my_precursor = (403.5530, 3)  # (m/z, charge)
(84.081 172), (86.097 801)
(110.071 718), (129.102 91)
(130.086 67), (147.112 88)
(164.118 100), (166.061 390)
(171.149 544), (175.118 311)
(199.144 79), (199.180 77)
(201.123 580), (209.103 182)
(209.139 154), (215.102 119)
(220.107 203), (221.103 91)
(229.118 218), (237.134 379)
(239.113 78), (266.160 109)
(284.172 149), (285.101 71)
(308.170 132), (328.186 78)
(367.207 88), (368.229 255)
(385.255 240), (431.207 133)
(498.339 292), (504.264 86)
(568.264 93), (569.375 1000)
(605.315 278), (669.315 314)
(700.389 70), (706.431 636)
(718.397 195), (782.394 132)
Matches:
1. VVDLITHM(ox)HK - 0.99
Chemical formula: C53H89N15O15S | Theoretical neutral mass: 1207.6383 Da | Precursor mass error: -1.0 ppm | Explained intensity: 43% | Protein's organism: Schistosoma mansoni | Neutral mass: 1207.637 Da | Order not shown by the fragments: D3-L4
Peak annotations: {"immonium L/I": 86.097, "immonium H": 110.071, "a2": 171.149, "y5": 669.315, "y5-CH4SO": 605.315, "y6-CH4SO": 718.397, "immonium K-NH3": 84.081, "y2": 284.172, "y3": 431.207, "y6": 782.394, "y2-H2O": 266.160, "y4": 568.264, "y1-H2O": 129.102, "y3-CH4SO": 367.207, "y1": 147.112, "y4-CH4SO": 504.264, "b2": 199.144, "int. VDL": 328.186, "y1-NH3": 130.086}
Likely also present: VHAIPLR [z=2] - y1 175.118, b2 237.134, b3 308.170, y3 385.255, y4 498.339, y5 569.375, y6 706.431

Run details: The biological source of the sample is Schistosoma mansoni. Sample conditions: material: male posterior third (back end); time: adult, 45 days after mouse infection; sex: male. Protease for the digest: trypsin.